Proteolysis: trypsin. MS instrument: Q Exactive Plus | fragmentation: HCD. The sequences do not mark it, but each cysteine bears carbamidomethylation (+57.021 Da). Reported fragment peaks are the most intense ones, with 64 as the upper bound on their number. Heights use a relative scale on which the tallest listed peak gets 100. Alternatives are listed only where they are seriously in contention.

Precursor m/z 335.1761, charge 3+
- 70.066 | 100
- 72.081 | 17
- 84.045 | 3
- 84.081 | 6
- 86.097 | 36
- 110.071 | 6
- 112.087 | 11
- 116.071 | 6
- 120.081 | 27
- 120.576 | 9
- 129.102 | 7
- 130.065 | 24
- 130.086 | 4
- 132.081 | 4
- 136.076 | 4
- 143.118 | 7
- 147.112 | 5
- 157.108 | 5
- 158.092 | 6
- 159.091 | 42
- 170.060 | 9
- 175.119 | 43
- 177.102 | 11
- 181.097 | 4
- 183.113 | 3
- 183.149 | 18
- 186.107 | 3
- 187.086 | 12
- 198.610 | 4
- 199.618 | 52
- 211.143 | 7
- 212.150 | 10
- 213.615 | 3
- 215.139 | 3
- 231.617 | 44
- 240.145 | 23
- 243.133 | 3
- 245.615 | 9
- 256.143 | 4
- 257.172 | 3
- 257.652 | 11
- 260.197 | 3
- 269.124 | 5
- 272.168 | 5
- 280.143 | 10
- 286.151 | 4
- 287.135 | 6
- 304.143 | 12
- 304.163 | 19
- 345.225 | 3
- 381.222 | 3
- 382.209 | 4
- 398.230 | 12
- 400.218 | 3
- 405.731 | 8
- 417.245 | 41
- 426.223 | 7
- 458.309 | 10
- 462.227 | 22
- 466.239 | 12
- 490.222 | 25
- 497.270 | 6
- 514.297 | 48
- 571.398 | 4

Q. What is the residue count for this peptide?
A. It has 7 residues.

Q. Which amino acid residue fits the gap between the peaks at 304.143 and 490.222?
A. Observed 186.079, residue mass 186.079, matched to tryptophan (W).

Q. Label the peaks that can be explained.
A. {"175.119": "y1+", "304.163": "y2+", "417.245": "y3+", "514.297": "y4+", "257.652": "y4++", "304.143": "b2+", "490.222": "b3+", "245.615": "b3++", "157.108": "y1-H2O+", "158.092": "y1-NH3+", "286.151": "y2-H2O+", "287.135": "y2-NH3+", "400.218": "y3-NH3+", "497.270": "y4-NH3+", "240.145": "b2-CH4SO+", "426.223": "b3-CH4SO+", "462.227": "a3+", "183.149": "int(PL-CO)", "211.143": "int(PL)", "215.139": "int(LE-CO)", "243.133": "int(LE)", "70.066": "imm. P", "84.045": "imm. E-H2O", "86.097": "imm. L/I", "112.087": "imm. R-NH3", "159.091": "imm. W"}

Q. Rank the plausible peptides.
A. RM[Oxidation]WPLER, 0.99

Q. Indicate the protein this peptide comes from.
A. NADH dehydrogenase [ubiquinone] 1 beta subcomplex subunit 6 (Ndufb6, Q3UIU2), residues 39 to 45.

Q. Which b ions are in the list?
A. b2 and b3.

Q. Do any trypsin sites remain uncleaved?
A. 1, on the C-terminal side of R1.

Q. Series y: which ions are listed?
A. y1, y2, y3 and y4.